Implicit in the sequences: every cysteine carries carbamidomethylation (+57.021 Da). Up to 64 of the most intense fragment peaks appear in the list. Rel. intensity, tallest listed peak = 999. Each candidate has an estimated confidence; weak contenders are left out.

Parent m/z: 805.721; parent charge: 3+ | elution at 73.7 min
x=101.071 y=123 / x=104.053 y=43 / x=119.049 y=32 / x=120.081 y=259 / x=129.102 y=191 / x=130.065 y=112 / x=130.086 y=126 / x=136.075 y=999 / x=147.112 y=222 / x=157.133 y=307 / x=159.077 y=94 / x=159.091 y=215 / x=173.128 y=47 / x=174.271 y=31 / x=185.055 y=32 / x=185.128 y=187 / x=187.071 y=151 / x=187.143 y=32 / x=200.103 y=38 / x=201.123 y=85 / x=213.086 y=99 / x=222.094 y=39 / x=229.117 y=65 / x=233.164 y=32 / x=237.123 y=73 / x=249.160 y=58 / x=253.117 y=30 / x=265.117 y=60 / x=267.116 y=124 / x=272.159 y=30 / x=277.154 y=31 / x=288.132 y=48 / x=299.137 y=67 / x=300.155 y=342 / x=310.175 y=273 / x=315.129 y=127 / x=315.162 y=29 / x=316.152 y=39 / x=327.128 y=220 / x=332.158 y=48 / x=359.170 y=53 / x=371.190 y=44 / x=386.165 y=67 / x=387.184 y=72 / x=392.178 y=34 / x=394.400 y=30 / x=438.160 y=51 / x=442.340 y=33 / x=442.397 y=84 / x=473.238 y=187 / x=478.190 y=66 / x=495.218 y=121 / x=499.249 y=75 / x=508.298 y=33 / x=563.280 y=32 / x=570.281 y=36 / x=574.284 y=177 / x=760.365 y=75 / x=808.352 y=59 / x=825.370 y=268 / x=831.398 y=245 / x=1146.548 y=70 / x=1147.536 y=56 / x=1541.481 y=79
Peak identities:
m/z 147.112: y(1)
m/z 310.175: y(2)
m/z 473.238: y(3)
m/z 237.123: y(3)²⁺
m/z 574.284: y(4)
m/z 760.365: y(5)
m/z 831.398: y(6)
m/z 1146.548: y(9)
m/z 185.128: b(2)
m/z 300.155: b(3)
m/z 371.190: b(4)
m/z 499.249: b(5)
m/z 825.370: b(8)
m/z 129.102: y(1)-H2O
m/z 130.086: y(1)-NH3
m/z 808.352: b(8)-NH3
m/z 157.133: a(2)
m/z 272.159: a(3)
m/z 159.077: int. DA-CO
m/z 173.128: int. SL-CO
m/z 187.071: int. DA
m/z 200.103: int. AQ
m/z 201.123: int. SL
m/z 213.086: int. PD
m/z 229.117: int. LD
m/z 249.160: int. YL-CO
m/z 265.117: int. TY
m/z 277.154: int. YL
m/z 288.132: int. WT
m/z 315.129: int. DAQ
m/z 316.152: int. LDS
m/z 327.128: int. PDN
m/z 332.158: int. PAY
m/z 359.170: int. AWT
m/z 387.184: int. DSLA
m/z 392.178: int. YLD
m/z 495.218: int. PDNPA
m/z 101.071: imm Q
m/z 136.075: imm Y
m/z 159.091: imm W
Assignment: ALDAQPDNPAYLDSLAWTYYK
Confidence: 0.99
Theoretical neutral mass: 2414.1430 Da
Share of listed intensity explained: 80%
Measured neutral mass: 2414.141 Da

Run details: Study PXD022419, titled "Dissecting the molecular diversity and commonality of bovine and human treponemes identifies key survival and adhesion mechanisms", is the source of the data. Sample conditions: material: cell pellet. Proteolysis was carried out with trypsin. Instrument = Q Exactive.